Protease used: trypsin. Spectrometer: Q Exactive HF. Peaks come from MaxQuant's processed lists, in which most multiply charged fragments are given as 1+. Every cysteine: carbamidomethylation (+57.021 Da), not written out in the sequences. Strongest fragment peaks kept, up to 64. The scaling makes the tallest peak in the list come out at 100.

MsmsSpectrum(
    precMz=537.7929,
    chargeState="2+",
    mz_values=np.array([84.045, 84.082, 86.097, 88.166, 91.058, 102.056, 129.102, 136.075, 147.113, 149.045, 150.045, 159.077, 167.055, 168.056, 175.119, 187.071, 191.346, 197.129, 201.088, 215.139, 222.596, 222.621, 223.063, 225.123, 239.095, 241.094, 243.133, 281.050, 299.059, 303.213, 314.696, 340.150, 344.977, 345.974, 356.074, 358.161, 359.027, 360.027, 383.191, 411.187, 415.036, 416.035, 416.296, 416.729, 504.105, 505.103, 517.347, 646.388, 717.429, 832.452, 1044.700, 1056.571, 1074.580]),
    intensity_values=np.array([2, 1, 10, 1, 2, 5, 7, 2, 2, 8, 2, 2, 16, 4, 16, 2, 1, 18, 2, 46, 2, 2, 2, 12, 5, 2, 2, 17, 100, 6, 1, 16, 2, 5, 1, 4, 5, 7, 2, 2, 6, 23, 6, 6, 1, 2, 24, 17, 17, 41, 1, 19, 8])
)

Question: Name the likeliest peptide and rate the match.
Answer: ELDAETLKR
Certainty: very strong

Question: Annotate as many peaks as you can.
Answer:
| m/z | ion |
|---|---|
| 84.045 | Imm-E-H2O |
| 84.082 | Imm-K-NH3 |
| 86.097 | Imm-L/I |
| 102.056 | a1 |
| 159.077 | DA-CO internal |
| 175.119 | y1 |
| 187.071 | DA internal |
| 201.088 | AE internal |
| 215.139 | a2 |
| 225.123 | b2-H2O |
| 243.133 | b2 |
| 303.213 | y2 |
| 314.696 | y5-H2O(2+) |
| 340.150 | b3-H2O |
| 358.161 | b3 |
| 411.187 | b4-H2O |
| 416.296 | y3 |
| 416.729 | y7(2+) |
| 517.347 | y4 |
| 646.388 | y5 |
| 717.429 | y6 |
| 832.452 | y7 |
| 1074.580 | prec |

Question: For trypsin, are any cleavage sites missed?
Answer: 1, located after K8.

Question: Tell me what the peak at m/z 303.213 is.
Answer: The signal at m/z 303.213 is annotated y2: the last 2 residues (KR), charge 1+.